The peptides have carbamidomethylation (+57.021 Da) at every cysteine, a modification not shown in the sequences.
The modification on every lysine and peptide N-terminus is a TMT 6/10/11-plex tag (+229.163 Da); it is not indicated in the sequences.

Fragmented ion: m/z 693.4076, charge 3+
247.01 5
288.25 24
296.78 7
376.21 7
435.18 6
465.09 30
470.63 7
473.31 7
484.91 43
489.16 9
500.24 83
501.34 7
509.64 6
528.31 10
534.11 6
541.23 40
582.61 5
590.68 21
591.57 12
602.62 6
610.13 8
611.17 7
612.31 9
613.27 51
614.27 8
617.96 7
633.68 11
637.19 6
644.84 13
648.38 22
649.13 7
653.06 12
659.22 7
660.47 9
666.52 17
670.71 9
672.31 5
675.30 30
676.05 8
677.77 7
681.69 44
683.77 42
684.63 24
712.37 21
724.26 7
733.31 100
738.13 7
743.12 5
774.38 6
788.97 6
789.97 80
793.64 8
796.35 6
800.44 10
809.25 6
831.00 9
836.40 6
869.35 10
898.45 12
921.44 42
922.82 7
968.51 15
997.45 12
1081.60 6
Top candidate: VLDPTNVIVDAVIPDIR, probability 99%
Molecular formula: C91[13C]4H161N22[15N]O28 | Calculated monoisotopic mass: 2077.1986 Da | Error: +1.1 ppm | Explained intensity: 55% | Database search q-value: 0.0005 | Protein match: Anaphase-promoting complex subunit ApcB (PAPYR_5304, A0ABQ8UM64) | Residues: 414-430 | Neutral mass: 2077.201 Da | Order not fixed by the main ion series: V1-N6, P14-D15, I16-R17
Annotation: [(288.25, "y2"), (500.24, "y4"), (613.27, "y5"), (712.37, "y6"), (898.45, "y8"), (997.45, "y9"), (869.35, "b6"), (968.51, "b7"), (484.91, "b7(2+)"), (1081.60, "b8"), (541.23, "b8(2+)"), (590.68, "b9(2+)"), (648.38, "b10(2+)"), (683.77, "b11(2+)"), (733.31, "b12(2+)"), (789.97, "b13(2+)"), (501.34, "y4 isotope"), (614.27, "y5 isotope")]

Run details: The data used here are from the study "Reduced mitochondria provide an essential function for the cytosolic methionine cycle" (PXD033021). Biological source: Paratrimastix pyriformis. The sample: material: cells; tmt channels: differential centrifugation subcellular fractions (LOPIT). Peptides were generated by digestion with trypsin. Which instrument and fragmentation? Orbitrap Fusion and CID. The fragment scans are low resolution (about ±0.5 m/z).